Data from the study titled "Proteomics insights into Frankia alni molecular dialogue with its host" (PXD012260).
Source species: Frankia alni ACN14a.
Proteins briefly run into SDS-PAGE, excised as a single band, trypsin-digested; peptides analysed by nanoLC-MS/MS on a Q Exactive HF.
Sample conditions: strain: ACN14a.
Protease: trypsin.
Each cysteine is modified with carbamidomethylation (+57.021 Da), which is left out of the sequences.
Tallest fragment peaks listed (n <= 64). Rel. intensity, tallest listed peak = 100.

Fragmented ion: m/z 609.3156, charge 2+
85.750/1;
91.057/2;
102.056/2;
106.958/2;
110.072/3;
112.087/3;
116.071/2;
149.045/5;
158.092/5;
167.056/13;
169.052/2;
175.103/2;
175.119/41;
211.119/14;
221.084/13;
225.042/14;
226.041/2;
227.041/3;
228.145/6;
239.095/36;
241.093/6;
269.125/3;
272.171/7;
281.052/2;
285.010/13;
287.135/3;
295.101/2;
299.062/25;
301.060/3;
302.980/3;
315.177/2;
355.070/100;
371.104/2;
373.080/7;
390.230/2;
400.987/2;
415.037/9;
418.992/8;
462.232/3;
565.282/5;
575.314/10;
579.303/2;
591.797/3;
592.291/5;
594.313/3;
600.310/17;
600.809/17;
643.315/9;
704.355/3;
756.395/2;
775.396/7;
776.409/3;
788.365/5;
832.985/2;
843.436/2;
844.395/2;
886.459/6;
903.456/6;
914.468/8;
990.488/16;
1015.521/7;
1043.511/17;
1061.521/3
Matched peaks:
| m/z | ion |
|---|---|
| 102.056 | immonium E |
| 112.087 | immonium R-NH3 |
| 158.092 | y1-NH3+ |
| 175.119 | y1+ |
| 211.119 | b2-NH3+ |
| 228.145 | b2+ |
| 287.135 | y2-NH3+ |
| 315.177 | b3+ |
| 462.232 | y4+ |
| 565.282 | y10-NH3++ |
| 575.314 | y5+ |
| 600.310 | parent-H2O++ |
| 600.809 | parent-NH3++ |
| 643.315 | b6+ |
| 704.355 | y6+ |
| 756.395 | b7+ |
| 775.396 | y7+ |
| 843.436 | b8+ |
| 903.456 | y8+ |
| 914.468 | b9+ |
| 990.488 | y9+ |
| 1015.521 | a10+ |
| 1043.511 | b10+ |
What it could be: {"ARSQAELSAER": 0.99}
Modified residues: none
Molecular formula: C48H84N18O19
Theoretical neutral mass: 1216.6160 Da
Precursor mass error: +0.5 ppm
Explained intensity: 39%
Protein match: Uncharacterized protein (FRAAL6767, Q0RAZ8)
Measured neutral mass: 1216.617 Da
Residues the ladder does not order: A1-R2